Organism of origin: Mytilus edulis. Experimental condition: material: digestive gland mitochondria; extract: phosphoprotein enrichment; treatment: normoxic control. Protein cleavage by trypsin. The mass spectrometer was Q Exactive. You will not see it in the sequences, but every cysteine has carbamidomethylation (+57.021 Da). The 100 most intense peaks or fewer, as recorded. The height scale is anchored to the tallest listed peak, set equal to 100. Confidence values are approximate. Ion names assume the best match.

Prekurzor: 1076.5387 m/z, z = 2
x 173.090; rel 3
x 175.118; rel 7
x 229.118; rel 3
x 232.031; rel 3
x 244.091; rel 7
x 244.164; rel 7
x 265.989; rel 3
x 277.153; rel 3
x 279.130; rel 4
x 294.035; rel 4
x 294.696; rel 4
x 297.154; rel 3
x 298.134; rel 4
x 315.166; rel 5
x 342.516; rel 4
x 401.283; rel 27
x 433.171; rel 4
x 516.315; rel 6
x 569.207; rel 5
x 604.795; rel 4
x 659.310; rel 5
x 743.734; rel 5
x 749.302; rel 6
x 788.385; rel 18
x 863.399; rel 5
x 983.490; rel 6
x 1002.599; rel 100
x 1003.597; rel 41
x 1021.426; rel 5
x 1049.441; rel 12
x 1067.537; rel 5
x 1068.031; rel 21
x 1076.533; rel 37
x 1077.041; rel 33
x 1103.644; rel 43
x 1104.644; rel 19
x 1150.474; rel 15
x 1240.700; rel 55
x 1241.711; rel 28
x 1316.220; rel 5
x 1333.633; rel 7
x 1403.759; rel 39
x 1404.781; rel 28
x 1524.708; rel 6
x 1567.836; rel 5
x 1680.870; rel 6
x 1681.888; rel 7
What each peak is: 175.12 = y1, 229.12 = internal VE, 244.09 = b3, 277.15 = internal YL, 401.28 = y3, 516.32 = y4, 569.21 = b6-17, 749.30 = b7, 983.49 = y16^2, 1002.60 = y8, 1003.60 = y8 isotope, 1021.43 = a9, 1049.44 = b9, 1067.54 = prec-18^2, 1068.03 = prec-17^2, 1076.53 = prec^2, 1077.04 = prec^2 isotope, 1103.64 = y9, 1104.64 = y9 isotope, 1150.47 = b10, 1240.70 = y10, 1241.71 = y10 isotope, 1403.76 = y11, 1680.87 = y13
Plausible peptides: {"ADGVENYYHTPYLIDLIR": "99%"}
Chemical formula: C99H146N24O30; Precursor error: -0.4 ppm; Share of listed intensity explained: 79%; Bonds covered: 10 of 17; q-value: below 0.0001; Protein match: CD109 (MEDL_2887, A0A8S3PUP2); Position in protein: 897-914; Taxon: Mytilus edulis; Observed mass: 2151.063 Da